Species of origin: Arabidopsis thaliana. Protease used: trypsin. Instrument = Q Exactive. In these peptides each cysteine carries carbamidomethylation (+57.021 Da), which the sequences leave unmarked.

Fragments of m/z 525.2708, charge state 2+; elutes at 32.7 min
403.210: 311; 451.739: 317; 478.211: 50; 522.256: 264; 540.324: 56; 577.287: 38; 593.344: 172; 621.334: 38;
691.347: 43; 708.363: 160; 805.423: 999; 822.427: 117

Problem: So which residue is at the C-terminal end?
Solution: It is lysine (K).

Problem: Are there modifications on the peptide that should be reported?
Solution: No.

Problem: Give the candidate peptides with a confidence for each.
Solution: FPPSVPYDK [almost certain, 99%]

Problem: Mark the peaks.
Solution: 403.210 y7^2, 451.739 y8^2, 522.256 y4, 621.334 y5, 691.347 y6-NH3, 708.363 y6, 805.423 y7

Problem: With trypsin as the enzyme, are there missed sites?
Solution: Count: 0.

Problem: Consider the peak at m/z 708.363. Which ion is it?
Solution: The ion observed at m/z 708.363 is y6. It represents the last 6 residues (SVPYDK), charge 1+.